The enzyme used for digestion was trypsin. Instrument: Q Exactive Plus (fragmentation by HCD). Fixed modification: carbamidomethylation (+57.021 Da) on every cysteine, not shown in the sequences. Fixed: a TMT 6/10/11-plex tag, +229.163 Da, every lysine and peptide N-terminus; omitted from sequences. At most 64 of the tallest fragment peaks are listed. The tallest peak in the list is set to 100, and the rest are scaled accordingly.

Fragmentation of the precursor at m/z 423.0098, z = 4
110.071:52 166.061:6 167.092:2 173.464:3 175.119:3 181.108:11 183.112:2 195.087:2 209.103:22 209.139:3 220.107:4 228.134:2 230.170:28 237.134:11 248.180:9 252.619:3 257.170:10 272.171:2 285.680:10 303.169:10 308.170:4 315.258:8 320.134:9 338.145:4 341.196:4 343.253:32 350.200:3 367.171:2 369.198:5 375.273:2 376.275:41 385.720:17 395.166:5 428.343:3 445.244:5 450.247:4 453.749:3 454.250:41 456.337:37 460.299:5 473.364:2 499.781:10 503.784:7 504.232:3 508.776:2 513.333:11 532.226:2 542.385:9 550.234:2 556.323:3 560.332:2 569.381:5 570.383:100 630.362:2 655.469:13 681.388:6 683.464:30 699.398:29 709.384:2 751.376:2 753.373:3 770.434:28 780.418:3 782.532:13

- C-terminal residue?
  Lysine (K).

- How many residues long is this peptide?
  It has 11 residues.

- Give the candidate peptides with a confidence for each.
  1) LLNIVHAEGHK	near certain, 99%

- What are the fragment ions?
  imm H at 110.071, internal GH-CO at 167.092, internal HA-CO at 181.108, internal GH at 195.087, internal HA at 209.103, internal VH-CO at 209.139, internal LN at 228.134, cleaved tag at 230.170, internal VH at 237.134, y2++ at 257.170, y3++ at 285.680, y6+++ at 303.169, internal VHA at 308.170, a1 at 315.258, internal HAE-H2O at 320.134, internal HAE at 338.145, y4-H2O++ at 341.196, b1 at 343.253, y4++ at 350.200, y1 at 376.275, y5++ at 385.720, internal HAEG at 395.166, a2 at 428.343, y6-H2O++ at 445.244, y6++ at 454.250, b2 at 456.337, b6++ at 460.299, y7++ at 503.784, y2 at 513.333, a3 at 542.385, b8++ at 560.332, b3 at 570.383, a4 at 655.469, y4-H2O at 681.388, b4 at 683.464, y4 at 699.398, y5 at 770.434, b5 at 782.532

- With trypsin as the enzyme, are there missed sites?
  Count: 0.

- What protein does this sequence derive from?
  Cyclin-dependent kinase 1 (CTHT_0041820, G0SAC8, Chaetomium thermophilum), residues 67 to 77.